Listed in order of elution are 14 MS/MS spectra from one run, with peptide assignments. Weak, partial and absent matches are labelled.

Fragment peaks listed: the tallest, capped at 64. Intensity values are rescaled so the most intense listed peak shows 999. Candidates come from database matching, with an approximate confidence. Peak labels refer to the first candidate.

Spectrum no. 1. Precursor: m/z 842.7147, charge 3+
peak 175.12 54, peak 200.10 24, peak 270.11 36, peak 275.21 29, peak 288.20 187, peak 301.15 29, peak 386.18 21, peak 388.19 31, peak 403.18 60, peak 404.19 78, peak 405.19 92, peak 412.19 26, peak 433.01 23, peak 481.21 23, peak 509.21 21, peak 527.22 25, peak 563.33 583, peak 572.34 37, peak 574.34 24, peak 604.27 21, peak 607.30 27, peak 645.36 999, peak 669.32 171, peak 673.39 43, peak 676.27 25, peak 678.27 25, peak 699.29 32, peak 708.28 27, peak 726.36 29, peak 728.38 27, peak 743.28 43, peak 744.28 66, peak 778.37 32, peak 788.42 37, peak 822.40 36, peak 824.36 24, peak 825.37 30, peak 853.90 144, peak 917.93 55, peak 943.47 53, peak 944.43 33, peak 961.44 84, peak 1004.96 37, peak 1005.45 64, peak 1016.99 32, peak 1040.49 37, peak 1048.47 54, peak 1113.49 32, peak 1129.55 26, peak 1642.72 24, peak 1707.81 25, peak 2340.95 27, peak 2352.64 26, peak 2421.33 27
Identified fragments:
- 275.21: y2
- 572.34: y5
- 673.39: y6
- 788.42: y7
- 853.90: y16++
- 917.93: y18++
- 961.44: y19++
- 1004.96: y20++
- 1048.47: y21++
- 200.10: b3
- 301.15: b4
- 604.27: b7
- 412.19: b5-H2O
- 1005.45: y20++ iso1
Call: AAGTESSSGAPSSGESM[Oxidation]QVDTPAEKK at M+1
Estimated confidence: 85%
Residues whose order the peaks leave open: A1-G3, G9-A10, P11-V19, P22-E24

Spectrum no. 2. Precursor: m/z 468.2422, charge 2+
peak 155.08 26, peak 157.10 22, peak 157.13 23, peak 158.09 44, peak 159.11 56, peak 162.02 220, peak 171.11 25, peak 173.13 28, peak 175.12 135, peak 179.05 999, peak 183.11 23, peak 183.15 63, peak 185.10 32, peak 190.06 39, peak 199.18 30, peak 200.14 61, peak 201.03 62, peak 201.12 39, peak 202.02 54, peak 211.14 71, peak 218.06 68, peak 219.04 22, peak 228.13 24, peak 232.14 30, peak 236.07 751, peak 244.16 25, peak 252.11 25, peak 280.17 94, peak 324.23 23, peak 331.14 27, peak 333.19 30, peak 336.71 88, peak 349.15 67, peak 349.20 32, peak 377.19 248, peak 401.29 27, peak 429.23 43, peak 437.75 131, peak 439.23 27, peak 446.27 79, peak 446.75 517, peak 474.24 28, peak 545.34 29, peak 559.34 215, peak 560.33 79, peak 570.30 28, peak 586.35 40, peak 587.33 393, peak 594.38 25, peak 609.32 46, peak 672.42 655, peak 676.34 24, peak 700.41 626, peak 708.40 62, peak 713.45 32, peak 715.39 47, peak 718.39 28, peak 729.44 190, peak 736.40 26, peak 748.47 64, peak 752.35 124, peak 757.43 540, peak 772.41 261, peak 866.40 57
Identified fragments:
- 179.05: y1
- 236.07: y2
- 349.15: y3
- 715.39: y6
- 772.41: y7
- 377.19: b3
- 474.24: b4
- 587.33: b5
- 700.41: b6
- 757.43: b7
- 218.06: y2-H2O
- 570.30: b5-NH3
- 349.20: a3
- 672.42: a6
- 729.44: a7
- 171.11: internal LG
- 183.15: internal PL-CO
- 211.14: internal PL
- 324.23: internal PLL
Call: YGRPLLGC[Carbamidomethyl]
Estimated confidence: 99%
Residues whose order the peaks leave open: none

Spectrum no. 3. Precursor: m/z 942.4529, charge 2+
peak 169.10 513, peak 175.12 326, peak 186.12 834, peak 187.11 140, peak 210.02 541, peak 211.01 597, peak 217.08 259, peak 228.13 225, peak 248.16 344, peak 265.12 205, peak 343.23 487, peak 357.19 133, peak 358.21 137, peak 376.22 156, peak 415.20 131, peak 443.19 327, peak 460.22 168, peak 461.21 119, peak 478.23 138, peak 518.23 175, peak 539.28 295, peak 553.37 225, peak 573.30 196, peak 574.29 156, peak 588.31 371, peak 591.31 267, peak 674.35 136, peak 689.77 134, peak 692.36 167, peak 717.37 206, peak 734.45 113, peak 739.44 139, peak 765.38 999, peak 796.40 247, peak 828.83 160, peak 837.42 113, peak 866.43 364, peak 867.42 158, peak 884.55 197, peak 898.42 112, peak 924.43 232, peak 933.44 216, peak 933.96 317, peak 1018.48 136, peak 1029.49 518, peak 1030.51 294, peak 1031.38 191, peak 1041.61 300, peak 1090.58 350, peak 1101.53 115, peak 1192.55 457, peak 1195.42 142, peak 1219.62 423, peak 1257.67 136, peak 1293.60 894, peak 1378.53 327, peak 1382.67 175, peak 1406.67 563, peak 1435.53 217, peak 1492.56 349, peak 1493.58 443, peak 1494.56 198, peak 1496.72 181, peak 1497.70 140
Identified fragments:
- 248.16: y2
- 376.22: y3
- 539.28: y4
- 765.38: y6
- 866.43: y7
- 1029.49: y8
- 1192.55: y9
- 1293.60: y10
- 1406.67: y11
- 796.40: y12++
- 478.23: b3
- 591.31: b4
- 692.36: b5
- 1018.48: b7
- 358.21: y3-H2O
- 460.22: b3-H2O
- 461.21: b3-NH3
- 573.30: b4-H2O
- 574.29: b4-NH3
- 674.35: b5-H2O
- 837.42: b6-H2O
- 1101.53: b8-H2O
- 265.12: a2
- 933.44: prec-H2O++
- 518.23: internal PEYQ
Call: EYK[Carbamidomethyl]LTYYTPEYQTK
Estimated confidence: 65%
Other candidates: [Carbamidomethyl]-EYKLTYYTPEYQTK, 5%
Positional isomers that this scan does not fully resolve.

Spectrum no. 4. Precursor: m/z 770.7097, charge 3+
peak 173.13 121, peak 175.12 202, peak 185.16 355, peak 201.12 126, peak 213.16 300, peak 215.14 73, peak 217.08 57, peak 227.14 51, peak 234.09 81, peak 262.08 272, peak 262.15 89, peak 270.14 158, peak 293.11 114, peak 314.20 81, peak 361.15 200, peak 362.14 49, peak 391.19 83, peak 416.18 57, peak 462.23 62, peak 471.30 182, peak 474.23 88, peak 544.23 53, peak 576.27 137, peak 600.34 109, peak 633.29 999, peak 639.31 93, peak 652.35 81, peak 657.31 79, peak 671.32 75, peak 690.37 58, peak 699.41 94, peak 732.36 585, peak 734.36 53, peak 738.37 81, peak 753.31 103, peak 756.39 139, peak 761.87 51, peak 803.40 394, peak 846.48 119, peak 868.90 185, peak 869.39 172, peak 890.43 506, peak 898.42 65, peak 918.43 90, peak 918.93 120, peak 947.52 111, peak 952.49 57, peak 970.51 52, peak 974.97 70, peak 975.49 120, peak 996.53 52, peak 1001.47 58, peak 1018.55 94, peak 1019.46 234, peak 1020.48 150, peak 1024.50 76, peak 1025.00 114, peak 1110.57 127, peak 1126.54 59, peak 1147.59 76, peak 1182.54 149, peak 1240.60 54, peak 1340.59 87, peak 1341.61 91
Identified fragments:
- 175.12: y1
- 471.30: y4
- 600.34: y5
- 699.41: y6
- 846.48: y7
- 947.52: y8
- 1018.55: y9
- 1147.59: y10
- 868.90: y15++
- 974.97: y17++
- 1024.50: y18++
- 262.08: b2
- 361.15: b3
- 474.23: b4
- 918.43: b8
- 234.09: a2
- 890.43: a8
- 1025.00: y18++ iso1
Call: TC[Carbamidomethyl]VLVSEEDEEATFVEPAKR at M+1
Estimated confidence: 90%
Source protein: Fructose-1,6-bisphosphatase, cytosolic (LOC104214613, A0A1U7VL88); Residues whose order the peaks leave open: T1-C2, S6-E8, D9-E10, P17-K19

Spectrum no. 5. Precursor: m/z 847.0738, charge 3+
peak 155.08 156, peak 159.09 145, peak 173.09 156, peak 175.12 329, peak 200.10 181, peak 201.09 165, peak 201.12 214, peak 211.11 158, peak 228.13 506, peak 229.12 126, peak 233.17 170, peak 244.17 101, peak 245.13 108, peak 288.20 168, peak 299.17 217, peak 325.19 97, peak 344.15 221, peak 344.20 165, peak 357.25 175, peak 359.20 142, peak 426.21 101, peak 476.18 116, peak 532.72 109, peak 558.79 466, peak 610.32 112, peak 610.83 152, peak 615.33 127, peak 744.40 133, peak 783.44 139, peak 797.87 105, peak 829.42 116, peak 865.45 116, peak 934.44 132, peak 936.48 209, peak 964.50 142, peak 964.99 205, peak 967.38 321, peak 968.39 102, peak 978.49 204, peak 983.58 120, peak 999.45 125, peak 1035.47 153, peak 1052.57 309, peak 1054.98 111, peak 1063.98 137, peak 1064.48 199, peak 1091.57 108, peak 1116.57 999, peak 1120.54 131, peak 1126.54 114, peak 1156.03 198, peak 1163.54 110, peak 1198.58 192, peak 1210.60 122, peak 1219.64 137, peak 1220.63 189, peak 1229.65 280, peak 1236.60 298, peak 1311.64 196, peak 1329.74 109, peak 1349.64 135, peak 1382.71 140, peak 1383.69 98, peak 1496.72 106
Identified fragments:
- 1116.57: y9
- 558.79: y9++
- 1229.65: y10
- 615.33: y10++
- 967.38: b8
- 1052.57: y9-CH4SO
- 233.17: a2
- 344.20: internal PFV
Call: FLQM[Oxidation]SDDNPFVIPEM[Oxidation]EPTLRK
Estimated confidence: 35%

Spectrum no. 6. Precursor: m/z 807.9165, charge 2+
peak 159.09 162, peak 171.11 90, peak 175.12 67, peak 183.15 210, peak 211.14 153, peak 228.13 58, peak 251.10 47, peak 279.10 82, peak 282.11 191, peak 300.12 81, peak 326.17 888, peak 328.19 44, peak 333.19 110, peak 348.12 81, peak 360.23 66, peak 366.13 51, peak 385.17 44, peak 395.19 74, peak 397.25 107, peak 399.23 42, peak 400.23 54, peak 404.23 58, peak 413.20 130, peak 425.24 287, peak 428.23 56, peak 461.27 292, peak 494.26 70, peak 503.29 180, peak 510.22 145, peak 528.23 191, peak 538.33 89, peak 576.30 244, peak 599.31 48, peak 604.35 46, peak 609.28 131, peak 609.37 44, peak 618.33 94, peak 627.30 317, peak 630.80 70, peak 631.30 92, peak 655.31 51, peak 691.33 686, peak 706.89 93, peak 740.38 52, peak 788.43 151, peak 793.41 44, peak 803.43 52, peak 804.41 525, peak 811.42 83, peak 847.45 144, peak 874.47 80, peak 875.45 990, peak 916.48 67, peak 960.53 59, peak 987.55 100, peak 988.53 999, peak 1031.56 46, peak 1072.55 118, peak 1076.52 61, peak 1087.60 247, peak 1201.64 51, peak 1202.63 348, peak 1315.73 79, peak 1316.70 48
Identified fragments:
- 360.23: y4
- 461.27: y5
- 576.30: y6
- 691.33: y7
- 804.41: y8
- 875.45: y9
- 988.53: y10
- 1087.60: y11
- 1202.63: y12
- 706.89: y14++
- 300.12: b3
- 413.20: b4
- 528.23: b5
- 627.30: b6
- 740.38: b7
- 811.42: b8
- 282.11: b3-H2O
- 395.19: b4-H2O
- 510.22: b5-H2O
- 609.28: b6-H2O
- 793.41: b8-H2O
- 599.31: a6
- 183.15: internal PL-CO
- 211.14: internal PL
- 326.17: internal PLD
- 328.19: internal LDV
- 399.23: internal DVIA
- 425.24: internal PLDV
- 538.33: internal PLDVI
Call: DSPLDVIAIN[Deamidated]DTGGVK
Estimated confidence: 99%
Residues whose order the peaks leave open: D1-S2, G13-K16

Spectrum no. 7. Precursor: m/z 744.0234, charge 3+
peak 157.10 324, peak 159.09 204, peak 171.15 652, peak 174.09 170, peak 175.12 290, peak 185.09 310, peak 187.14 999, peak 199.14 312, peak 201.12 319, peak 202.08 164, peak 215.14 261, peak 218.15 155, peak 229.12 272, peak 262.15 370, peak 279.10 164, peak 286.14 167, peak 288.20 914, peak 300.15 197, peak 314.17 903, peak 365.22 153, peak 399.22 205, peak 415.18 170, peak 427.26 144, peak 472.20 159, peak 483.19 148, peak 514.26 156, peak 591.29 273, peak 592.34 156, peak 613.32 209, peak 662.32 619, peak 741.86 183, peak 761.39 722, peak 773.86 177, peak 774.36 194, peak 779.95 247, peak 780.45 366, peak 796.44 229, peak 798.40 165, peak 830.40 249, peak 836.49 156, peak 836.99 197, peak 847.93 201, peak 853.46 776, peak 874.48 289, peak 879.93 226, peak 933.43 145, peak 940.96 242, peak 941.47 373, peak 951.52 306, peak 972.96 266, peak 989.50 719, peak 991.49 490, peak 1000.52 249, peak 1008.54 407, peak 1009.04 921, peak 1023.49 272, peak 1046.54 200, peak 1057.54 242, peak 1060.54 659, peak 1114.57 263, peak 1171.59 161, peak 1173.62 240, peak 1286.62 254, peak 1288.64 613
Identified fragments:
- 175.12: y1
- 288.20: y2
- 773.86: y12++
- 830.40: y13++
- 879.93: y14++
- 972.96: y16++
- 1023.49: y17++
- 185.09: b2
- 286.14: b3
- 472.20: b5
- 157.10: a2
- 159.09: immonium W
- 774.36: y12++ iso1
Call: SPTGEVIFGGETMRFW[Dioxidation]DLR
Estimated confidence: 20%
Other candidates: SPTGEVIFGGETM[Dioxidation]RFWDLR, 15%
Positional isomers that this scan does not fully resolve.

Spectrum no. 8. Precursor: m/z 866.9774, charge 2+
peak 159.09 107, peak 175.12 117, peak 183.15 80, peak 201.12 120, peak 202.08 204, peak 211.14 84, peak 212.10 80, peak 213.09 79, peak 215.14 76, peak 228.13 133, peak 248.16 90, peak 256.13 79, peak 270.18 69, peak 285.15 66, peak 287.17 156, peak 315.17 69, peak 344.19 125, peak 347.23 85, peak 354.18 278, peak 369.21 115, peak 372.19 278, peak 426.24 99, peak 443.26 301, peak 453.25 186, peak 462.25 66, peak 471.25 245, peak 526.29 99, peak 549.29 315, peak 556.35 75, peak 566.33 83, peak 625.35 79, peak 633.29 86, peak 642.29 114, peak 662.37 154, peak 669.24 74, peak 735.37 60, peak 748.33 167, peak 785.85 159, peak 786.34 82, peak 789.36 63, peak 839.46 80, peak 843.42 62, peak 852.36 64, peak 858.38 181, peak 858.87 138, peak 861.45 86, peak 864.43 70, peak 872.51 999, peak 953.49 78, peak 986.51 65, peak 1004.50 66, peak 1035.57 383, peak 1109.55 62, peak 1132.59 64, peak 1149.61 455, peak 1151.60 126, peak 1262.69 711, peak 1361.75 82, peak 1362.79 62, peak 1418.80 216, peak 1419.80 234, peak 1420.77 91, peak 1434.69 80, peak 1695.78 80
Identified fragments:
- 248.16: y2
- 347.23: y3
- 462.25: y4
- 549.29: y5
- 662.37: y6
- 872.51: y8
- 1035.57: y9
- 1149.61: y10
- 1262.69: y11
- 1361.75: y12
- 1418.80: y13
- 202.08: b3
- 315.17: b4
- 372.19: b5
- 471.25: b6
- 861.45: b9
- 1132.59: y10-NH3
- 354.18: b5-H2O
- 453.25: b6-H2O
- 566.33: b7-H2O
- 843.42: b9-H2O
- 287.17: a4
- 344.19: a5
- 443.26: a6
- 183.15: internal PL-CO
- 201.12: internal IS
- 211.14: internal PL
- 228.13: internal LN
- 270.18: internal LGV
- 285.15: internal GGLG
- 526.29: internal PLISD
- 625.35: internal PLISDV
- 1419.80: y13 iso1
Call: SGGLGVLNYPLISDVTK
Estimated confidence: 75%

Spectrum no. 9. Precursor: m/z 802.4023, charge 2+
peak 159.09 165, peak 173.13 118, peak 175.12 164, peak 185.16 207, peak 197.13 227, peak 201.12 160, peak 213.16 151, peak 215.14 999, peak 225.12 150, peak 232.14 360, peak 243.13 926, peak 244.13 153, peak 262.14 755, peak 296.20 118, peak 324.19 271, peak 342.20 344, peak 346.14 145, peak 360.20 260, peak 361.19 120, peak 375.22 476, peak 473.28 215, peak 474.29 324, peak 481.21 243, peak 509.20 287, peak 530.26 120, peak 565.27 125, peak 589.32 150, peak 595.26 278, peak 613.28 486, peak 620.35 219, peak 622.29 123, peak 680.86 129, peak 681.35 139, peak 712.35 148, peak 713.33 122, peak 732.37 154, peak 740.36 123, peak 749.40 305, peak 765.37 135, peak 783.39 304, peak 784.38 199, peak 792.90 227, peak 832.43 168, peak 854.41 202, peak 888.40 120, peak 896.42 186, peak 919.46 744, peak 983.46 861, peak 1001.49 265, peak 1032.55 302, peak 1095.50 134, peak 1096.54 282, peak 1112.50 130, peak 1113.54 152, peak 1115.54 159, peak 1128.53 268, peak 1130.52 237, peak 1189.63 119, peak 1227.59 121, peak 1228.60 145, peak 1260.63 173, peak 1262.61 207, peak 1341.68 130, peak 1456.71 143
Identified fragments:
- 262.14: y2
- 375.22: y3
- 474.29: y4
- 613.28: y5
- 712.35: y6
- 783.39: y7
- 854.41: y8
- 1001.49: y9
- 1115.54: y10
- 1262.61: y11
- 681.35: y12++
- 243.13: b2
- 342.20: b3
- 1130.52: b10
- 244.13: y2-H2O
- 595.26: y5-H2O
- 765.37: y7-H2O
- 983.46: y9-H2O
- 1456.71: y13-H2O
- 225.12: b2-H2O
- 324.19: b3-H2O
- 732.37: b6-H2O
- 1112.50: b10-H2O
- 215.14: a2
- 185.16: internal IV-CO
- 213.16: internal IV
Call: EIVFNFAAVDVLDK + an aluminium ion in place of three protons (+23.958 Da) (site open)
Estimated confidence: 90%
Source protein: Ribulose bisphosphate carboxylase large chain (rbcL, Q3C1J4)

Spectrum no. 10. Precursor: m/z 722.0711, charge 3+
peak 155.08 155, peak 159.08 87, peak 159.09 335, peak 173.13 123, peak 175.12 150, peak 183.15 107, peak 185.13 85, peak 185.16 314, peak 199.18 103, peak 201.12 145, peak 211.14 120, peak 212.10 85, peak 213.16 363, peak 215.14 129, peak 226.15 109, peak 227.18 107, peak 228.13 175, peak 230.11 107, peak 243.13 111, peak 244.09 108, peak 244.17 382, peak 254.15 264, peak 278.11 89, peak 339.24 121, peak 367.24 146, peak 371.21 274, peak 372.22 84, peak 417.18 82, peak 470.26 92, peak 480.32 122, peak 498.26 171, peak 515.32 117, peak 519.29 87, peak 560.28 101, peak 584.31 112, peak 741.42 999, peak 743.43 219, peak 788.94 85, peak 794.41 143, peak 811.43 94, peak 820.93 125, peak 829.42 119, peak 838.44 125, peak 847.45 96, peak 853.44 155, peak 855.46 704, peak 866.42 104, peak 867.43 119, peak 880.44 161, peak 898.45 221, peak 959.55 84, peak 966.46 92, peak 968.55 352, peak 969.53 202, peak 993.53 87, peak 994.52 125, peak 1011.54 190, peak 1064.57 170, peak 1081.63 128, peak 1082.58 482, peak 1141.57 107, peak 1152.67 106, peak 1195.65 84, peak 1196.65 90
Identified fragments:
- 244.17: y2
- 515.32: y5
- 741.42: y7
- 371.21: y7++
- 855.46: y8
- 968.55: y9
- 1081.63: y10
- 1152.67: y11
- 155.08: b2
- 254.15: b3
- 367.24: b4
- 480.32: b5
- 898.45: b9
- 1011.54: b10
- 1082.58: b11
- 1195.65: b12
- 339.24: y3-H2O
- 838.44: y8-NH3
- 880.44: b9-H2O
- 993.53: b10-H2O
- 1064.57: b11-H2O
- 226.15: a3
- 159.08: internal TG
- 173.13: internal SL-CO
- 183.15: internal LP-CO
- 185.13: internal LA
- 185.16: internal VL-CO
- 199.18: internal LL-CO
- 201.12: internal SL
- 211.14: internal LP
- 212.10: internal NP
- 213.16: internal VL
- 215.14: internal LT
- 227.18: internal LL
- 228.13: internal LN
- 498.26: internal PETGL
- 1196.65: b12 iso1
Call: GPVLLTDDSLALLNPETGLPK at M+1
Estimated confidence: 99%
Source protein: Diphosphomevalonate decarboxylase (NbMVD1a, A0A0H5AWE2); Residues whose order the peaks leave open: G1-P2, T6-S9, P15-E16, T17-L19, P20-K21

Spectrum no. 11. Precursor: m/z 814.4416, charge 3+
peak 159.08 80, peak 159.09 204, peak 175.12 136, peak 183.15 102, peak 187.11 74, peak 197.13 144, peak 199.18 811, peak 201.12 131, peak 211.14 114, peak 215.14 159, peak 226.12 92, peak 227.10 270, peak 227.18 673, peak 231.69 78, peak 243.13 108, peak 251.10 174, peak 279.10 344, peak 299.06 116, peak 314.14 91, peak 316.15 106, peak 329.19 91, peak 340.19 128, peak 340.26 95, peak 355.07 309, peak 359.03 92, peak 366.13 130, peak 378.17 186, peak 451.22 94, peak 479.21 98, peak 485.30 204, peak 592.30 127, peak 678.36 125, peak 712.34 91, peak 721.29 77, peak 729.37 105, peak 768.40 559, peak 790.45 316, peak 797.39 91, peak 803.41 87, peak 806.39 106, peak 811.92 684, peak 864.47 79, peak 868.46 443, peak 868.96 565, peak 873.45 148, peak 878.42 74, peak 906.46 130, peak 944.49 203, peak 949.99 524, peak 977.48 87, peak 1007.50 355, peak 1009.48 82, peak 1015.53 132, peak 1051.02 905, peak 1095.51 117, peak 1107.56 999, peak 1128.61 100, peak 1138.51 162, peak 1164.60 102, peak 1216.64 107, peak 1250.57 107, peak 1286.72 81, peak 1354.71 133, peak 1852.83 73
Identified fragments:
- 175.12: y1
- 329.19: y3
- 485.30: y4
- 768.40: y14++
- 811.92: y15++
- 868.46: y16++
- 949.99: y17++
- 1007.50: y18++
- 1051.02: y19++
- 1107.56: y20++
- 227.18: b2
- 340.26: b3
- 803.41: y15-NH3++
- 199.18: a2
- 159.08: internal AS
- 201.12: internal LS
- 251.10: internal DY-CO
- 279.10: internal DY
- 316.15: internal LSD
- 366.13: internal SDY
- 479.21: internal LSDY
- 868.96: y16++ iso1
Call: LILSDYISPGSLASFLYDRPGR at M+1
Estimated confidence: 90%
Residues whose order the peaks leave open: P9-D18, P20-G21

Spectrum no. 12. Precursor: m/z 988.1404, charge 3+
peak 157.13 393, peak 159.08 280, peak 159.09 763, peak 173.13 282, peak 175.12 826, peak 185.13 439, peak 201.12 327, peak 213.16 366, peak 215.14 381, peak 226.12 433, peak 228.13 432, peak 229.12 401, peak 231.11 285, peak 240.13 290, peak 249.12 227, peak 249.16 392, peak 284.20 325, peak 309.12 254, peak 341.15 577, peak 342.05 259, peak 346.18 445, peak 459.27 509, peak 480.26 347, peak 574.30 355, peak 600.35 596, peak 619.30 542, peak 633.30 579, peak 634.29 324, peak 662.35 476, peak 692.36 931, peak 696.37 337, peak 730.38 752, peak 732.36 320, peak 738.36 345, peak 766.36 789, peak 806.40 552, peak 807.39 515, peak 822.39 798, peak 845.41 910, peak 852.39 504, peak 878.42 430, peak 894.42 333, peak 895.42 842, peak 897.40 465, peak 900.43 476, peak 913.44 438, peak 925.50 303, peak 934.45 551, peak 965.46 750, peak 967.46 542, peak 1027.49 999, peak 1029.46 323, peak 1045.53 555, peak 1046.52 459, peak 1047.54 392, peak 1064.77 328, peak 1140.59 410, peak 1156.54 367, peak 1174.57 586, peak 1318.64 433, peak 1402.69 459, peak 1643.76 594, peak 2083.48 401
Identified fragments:
- 175.12: y1
- 346.18: y3
- 459.27: y4
- 619.30: y5
- 766.36: y6
- 913.44: y7
- 1027.49: y8
- 1643.76: y13
- 822.39: y13++
- 185.13: b2
- 284.20: b3
- 925.50: b9
- 1318.64: b12
- 157.13: a2
- 341.15: internal PQD
Call: ALVEVGLENTYEPQDYLNFFC[Carbamidomethyl]LGNR at M+1
Estimated confidence: 90%
Residues whose order the peaks leave open: A1-L2, E4-N9, T10-E12, P13-L17, G23-N24

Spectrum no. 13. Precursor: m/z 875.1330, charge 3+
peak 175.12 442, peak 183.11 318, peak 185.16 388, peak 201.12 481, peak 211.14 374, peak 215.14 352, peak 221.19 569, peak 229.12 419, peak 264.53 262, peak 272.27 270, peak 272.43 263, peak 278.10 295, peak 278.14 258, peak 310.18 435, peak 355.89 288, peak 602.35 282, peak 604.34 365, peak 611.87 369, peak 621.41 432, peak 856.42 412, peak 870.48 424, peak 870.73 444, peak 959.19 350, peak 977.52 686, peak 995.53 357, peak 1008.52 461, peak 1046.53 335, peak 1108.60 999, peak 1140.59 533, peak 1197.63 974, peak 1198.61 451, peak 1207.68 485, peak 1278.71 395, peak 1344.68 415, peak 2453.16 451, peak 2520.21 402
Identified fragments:
- 310.18: y2
- 977.52: y8
- 1140.59: y9
- 1197.63: y10
- 1344.68: y11
- 211.14: b2
- 1108.60: b10
- 1207.68: b11
- 1278.71: b12
Call: LPPPVLQFSEVAFGYTPENLIYK at M+1
Estimated confidence: 90%
Residues whose order the peaks leave open: L1-P2, P3-E10, T16-I21, Y22-K23

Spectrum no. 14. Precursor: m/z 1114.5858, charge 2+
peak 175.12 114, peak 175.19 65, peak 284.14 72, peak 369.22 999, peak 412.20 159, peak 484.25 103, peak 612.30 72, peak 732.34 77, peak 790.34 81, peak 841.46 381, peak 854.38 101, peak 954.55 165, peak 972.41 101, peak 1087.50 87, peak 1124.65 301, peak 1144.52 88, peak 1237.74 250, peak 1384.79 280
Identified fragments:
- 175.12: y1
- 369.22: y3
- 484.25: y4
- 841.46: y7
- 954.55: y8
- 1124.65: y10
- 1237.74: y11
- 1384.79: y12
- 972.41: b9-H2O
- 412.20: internal PWQ
Call: ESTGGPWQFIGLLPLFDPPR at M+1
Estimated confidence: 90%
Residues whose order the peaks leave open: E1-Q8, G11-L12, P14-F16

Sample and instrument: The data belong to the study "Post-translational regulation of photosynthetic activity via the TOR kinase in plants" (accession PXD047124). Organism: Nicotiana benthamiana. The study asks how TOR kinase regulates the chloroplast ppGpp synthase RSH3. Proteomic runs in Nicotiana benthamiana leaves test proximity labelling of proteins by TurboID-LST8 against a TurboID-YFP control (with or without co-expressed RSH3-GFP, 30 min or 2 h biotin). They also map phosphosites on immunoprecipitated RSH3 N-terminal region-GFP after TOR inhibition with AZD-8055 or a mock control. Agroinfiltrated leaves; biotin-labelled proteins enriched on streptavidin beads, or GFP-fusions immunoprecipitated with anti-GFP nanobody beads; on-bead or S-trap trypsin digestion; C18 nanoLC, Q Exactive Plus positive mode, top-10 DDA. Sample conditions: material: leaf; treatment: biotin labelling; time: 2 h; extract: streptavidin enrichment of biotinylated proteins. Digestion was done with trypsin. Fragmentation = HCD.